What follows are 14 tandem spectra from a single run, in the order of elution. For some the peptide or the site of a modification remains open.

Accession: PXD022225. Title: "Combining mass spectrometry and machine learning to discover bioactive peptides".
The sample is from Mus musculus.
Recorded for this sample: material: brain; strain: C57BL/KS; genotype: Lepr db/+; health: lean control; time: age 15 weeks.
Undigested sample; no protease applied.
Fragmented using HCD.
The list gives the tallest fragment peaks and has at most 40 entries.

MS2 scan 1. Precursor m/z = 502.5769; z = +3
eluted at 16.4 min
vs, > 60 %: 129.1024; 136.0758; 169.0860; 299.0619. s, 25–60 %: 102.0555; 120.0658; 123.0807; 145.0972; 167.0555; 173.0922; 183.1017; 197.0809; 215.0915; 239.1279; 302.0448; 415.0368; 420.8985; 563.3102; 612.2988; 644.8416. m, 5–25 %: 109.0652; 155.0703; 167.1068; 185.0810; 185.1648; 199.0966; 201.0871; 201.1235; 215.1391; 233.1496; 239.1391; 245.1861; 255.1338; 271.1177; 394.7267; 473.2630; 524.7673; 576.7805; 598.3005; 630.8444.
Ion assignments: nothing assigned
Peptide: unassigned

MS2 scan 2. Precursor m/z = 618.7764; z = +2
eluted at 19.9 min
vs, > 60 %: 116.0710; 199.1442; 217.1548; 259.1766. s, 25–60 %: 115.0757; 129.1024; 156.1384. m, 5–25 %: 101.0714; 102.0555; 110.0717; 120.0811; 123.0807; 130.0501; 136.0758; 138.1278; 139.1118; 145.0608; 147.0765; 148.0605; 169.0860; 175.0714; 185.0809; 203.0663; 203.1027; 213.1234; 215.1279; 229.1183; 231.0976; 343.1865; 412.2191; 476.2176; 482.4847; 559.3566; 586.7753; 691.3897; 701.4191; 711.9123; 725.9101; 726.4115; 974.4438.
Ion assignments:
* 116.0710 = y1 +P
* 203.0663 = b2 +SD
* 974.4438 = b9
* 175.0714 = a2
* 586.7753 = p-CH4SO^2
* 101.0714 = Q immonium
* 102.0555 = E immonium
Peptide: SDSDQIKEAM[Oxidation]P
Assignment confidence: very weak

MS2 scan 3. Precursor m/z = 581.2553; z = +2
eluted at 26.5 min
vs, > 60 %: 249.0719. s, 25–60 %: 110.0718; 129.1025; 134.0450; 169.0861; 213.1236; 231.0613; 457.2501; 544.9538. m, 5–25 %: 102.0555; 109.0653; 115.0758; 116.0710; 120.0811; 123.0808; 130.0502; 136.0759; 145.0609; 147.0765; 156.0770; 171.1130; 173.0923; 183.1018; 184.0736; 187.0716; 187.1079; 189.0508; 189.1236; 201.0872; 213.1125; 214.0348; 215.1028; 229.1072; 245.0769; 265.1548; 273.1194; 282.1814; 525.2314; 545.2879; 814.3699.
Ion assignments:
* 134.0450 = y1 +D
* 249.0719 = y2 +D
* 814.3699 = b10
* 231.0613 = y2-H2O
* 525.2314 = b6-NH3
* 273.1194 = int(GGSA)
* 102.0555 = E immonium
Peptide: GAGENLGGSAVDD
Assignment confidence: strong
Calculated mass: 1160.4946 Da | Precursor mass error: +1.3 ppm | Matched intensity: 27% | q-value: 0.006 | Stretches of unproven order: G1-A10

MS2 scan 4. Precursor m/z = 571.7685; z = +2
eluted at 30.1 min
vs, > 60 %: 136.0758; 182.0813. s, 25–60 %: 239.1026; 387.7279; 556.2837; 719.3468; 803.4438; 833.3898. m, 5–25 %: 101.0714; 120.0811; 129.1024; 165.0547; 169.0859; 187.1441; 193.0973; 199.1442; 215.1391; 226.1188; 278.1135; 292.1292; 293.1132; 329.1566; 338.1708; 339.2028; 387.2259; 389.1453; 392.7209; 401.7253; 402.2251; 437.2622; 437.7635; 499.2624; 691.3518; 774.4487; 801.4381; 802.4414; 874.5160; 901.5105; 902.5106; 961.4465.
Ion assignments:
* 182.0813 = y1 +Y
* 329.1566 = b3 +RGD
* 499.2624 = b5 +LG
* 556.2837 = b6 +G
* 719.3468 = b7 +Y
* 833.3898 = b8 +N
* 961.4465 = b9 +Q
* 292.1292 = y2-H2O
* 293.1132 = y2-NH3
* 691.3518 = a7
* 278.1135 = int(YN)
* 101.0714 = Q immonium
* 136.0758 = Y immonium
Peptide: RGDLGGYNQY
Assignment confidence: very strong
Calculated mass: 1141.5152 Da | Precursor mass error: +6.3 ppm | Matched intensity: 49% | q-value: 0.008 | Stretches of unproven order: R1-D3, L4-G5

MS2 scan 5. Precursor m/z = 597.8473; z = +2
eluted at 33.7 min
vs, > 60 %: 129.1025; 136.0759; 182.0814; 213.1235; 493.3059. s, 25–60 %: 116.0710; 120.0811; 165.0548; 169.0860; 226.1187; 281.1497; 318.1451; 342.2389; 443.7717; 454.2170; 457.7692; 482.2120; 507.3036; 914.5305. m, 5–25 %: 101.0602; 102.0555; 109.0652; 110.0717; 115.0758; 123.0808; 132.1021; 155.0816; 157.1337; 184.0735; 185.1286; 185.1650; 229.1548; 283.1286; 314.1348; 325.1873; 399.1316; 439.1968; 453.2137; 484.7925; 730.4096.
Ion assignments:
* 182.0814 = y1 +Y
* 281.1497 = y2 +V
* 730.4096 = b7
* 914.5305 = b9 +AL
* 457.7692 = b9^2
* 507.3036 = b10^2 +V
* 226.1187 = b2-H2O
* 136.0759 = Y immonium
Peptide: KDATSKVALVY
Assignment confidence: moderate

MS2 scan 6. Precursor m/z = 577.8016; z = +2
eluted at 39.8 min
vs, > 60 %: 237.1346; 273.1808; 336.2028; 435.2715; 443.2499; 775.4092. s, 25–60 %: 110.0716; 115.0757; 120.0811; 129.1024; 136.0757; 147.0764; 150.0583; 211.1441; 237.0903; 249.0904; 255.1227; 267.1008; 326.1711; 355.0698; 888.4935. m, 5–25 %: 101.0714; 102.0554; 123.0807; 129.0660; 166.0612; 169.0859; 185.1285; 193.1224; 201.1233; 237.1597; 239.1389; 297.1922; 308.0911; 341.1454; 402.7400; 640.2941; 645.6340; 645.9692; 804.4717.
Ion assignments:
* 267.1008 = y2 +M[Oxidation]T
* 237.1346 = b2 +VH
* 336.2028 = b3 +V
* 435.2715 = b4 +V
* 775.4092 = b7 +PDQ
* 888.4935 = b8 +L
* 102.0554 = y1-H2O
* 249.0904 = y2-H2O
* 341.1454 = int(PDQ)
* 101.0714 = Q immonium
* 110.0716 = H immonium
Peptide: VHVVPDQLM[Oxidation]T
Assignment confidence: strong
Calculated mass: 1153.5801 Da | Precursor mass error: +7.4 ppm | Matched intensity: 38% | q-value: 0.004 | Stretches of unproven order: V1-H2, P5-Q7, M9-T10

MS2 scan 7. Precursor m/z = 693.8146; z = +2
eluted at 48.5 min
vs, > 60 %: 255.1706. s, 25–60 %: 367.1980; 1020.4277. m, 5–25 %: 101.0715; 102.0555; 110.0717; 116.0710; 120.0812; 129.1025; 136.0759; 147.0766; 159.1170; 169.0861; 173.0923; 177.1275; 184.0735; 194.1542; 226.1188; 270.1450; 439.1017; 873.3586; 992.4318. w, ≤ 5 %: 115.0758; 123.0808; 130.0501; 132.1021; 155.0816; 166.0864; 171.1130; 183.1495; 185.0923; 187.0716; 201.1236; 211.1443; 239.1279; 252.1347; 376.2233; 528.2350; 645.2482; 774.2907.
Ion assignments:
* 116.0710 = y1 +P
* 173.0923 = y2 +G
* 270.1450 = y3 +P
* 367.1980 = y4 +P
* 645.2482 = b5
* 774.2907 = b6 +E
* 873.3586 = b7 +V
* 1020.4277 = b8 +F
* 155.0816 = y2-H2O
* 252.1347 = y3-H2O
* 992.4318 = a8
* 102.0555 = E immonium
* 120.0812 = F immonium
Peptide: DREEDEVFPPGP
Assignment confidence: very strong
Calculated mass: 1385.6099 Da | Precursor mass error: +3.4 ppm | Matched intensity: 39% | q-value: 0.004 | Stretches of unproven order: D1-D5

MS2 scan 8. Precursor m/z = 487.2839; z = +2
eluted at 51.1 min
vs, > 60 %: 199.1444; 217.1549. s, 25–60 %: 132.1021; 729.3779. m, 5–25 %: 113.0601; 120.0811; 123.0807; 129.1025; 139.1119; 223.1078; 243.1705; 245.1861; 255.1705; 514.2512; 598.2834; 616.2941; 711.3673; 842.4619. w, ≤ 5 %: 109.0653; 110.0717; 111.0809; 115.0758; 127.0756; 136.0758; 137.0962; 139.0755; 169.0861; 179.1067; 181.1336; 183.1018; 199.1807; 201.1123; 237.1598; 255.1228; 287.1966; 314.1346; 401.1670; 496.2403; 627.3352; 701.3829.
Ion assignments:
* 132.1021 = y1 +L
* 245.1861 = y2 +L
* 616.2941 = b6
* 729.3779 = b7 +L
* 842.4619 = b8 +L
* 598.2834 = b6-H2O
* 711.3673 = b7-H2O
* 701.3829 = a7
* 314.1346 = int(PDT)
* 401.1670 = int(SPDT)
* 514.2512 = int(PDTSL)
* 627.3352 = int(PDTSLL)
Peptide: KSPDTSLLL
Assignment confidence: moderate

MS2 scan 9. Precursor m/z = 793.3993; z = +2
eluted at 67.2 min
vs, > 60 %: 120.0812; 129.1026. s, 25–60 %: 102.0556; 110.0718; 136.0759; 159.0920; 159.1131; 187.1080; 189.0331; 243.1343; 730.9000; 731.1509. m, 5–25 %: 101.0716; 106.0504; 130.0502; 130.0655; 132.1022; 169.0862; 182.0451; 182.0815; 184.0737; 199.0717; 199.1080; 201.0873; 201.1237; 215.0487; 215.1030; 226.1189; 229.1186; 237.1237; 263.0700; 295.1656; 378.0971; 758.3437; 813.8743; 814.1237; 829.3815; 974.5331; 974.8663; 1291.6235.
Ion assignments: nothing assigned
Peptide: not identified

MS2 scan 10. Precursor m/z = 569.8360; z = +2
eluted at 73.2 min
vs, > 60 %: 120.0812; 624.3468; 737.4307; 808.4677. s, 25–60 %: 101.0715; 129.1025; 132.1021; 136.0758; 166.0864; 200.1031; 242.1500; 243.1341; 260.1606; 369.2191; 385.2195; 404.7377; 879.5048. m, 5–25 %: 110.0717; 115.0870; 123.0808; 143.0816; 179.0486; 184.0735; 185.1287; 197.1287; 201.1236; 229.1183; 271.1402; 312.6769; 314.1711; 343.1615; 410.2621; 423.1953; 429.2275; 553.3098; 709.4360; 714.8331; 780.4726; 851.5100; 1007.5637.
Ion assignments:
* 132.1021 = y1 +L
* 260.1606 = y2 +Q
* 385.2195 = b3 +RLD
* 553.3098 = b5 +PA
* 624.3468 = b6 +A
* 312.6769 = b6^2
* 737.4307 = b7 +L
* 369.2191 = b7^2
* 808.4677 = b8 +A
* 404.7377 = b8^2
* 879.5048 = b9 +A
* 1007.5637 = b10 +Q
* 242.1500 = y2-H2O
* 243.1341 = y2-NH3
* 314.1711 = y3-NH3
* 709.4360 = a7
* 780.4726 = a8
* 851.5100 = a9
* 115.0870 = int(AA-CO)
* 143.0816 = int(AA)
* 185.1287 = int(AL)
* 200.1031 = int(AQ)
* 201.1236 = int(LD-CO)
* 229.1183 = int(LD)
* 271.1402 = int(AAQ)
* 101.0715 = Q immonium
Peptide: RLDPAALAAQL
Assignment confidence: very strong
Calculated mass: 1137.6506 Da | Precursor mass error: +6.0 ppm | Matched intensity: 74% | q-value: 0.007 | Stretches of unproven order: R1-D3, P4-A5

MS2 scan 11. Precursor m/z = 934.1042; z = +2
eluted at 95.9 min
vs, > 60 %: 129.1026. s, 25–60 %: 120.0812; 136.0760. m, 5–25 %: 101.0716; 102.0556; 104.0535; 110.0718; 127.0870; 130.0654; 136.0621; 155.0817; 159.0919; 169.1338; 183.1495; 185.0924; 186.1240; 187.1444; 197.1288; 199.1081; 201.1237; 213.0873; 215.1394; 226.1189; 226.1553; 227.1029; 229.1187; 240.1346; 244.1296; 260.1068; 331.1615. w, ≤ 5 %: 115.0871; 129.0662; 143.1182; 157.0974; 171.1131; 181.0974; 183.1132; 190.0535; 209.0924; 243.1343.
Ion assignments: nothing assigned
Peptide: no reliable match

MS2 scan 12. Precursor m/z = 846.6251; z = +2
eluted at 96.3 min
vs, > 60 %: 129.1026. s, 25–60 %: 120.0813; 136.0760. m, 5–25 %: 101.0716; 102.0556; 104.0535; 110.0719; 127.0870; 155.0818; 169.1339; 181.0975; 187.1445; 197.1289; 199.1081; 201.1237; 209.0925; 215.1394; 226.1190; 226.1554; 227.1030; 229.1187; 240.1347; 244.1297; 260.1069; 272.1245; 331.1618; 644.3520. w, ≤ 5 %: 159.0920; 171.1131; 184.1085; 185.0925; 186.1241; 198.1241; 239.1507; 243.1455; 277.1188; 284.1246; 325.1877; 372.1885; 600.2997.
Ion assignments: nothing assigned
Peptide: unassigned

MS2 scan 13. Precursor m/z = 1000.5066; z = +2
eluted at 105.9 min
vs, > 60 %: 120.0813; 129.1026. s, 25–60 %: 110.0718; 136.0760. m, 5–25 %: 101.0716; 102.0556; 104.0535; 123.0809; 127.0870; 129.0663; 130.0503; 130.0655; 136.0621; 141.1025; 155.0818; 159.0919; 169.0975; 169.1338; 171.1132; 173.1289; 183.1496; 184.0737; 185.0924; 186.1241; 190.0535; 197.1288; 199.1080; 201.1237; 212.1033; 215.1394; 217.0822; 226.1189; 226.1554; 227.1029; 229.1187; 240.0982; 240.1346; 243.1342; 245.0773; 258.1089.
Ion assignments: nothing assigned
Peptide: none found

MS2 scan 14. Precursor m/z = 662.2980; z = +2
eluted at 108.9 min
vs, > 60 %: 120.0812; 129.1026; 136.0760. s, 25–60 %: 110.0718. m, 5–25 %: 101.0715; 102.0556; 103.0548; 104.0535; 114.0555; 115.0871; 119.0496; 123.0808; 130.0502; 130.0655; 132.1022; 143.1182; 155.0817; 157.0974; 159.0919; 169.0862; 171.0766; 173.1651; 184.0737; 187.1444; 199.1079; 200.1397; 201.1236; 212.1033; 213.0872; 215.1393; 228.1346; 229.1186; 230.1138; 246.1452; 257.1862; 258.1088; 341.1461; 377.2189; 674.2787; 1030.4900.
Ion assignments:
* 132.1022 = y1 +L
* 246.1452 = y2 +N
* 114.0555 = b1 +[Acetyl]-A
* 171.0766 = b2 +G
* 258.1088 = b3 +S
* 228.1346 = y2-H2O
* 229.1186 = y2-NH3
* 230.1138 = a3
* 341.1461 = int(PDQ)
* 674.2787 = int(PDQEGF)
* 101.0715 = Q immonium
* 102.0556 = E immonium
* 120.0812 = F immonium
Peptide: [Acetyl]-AGSPDQEGFFNL
Assignment confidence: moderate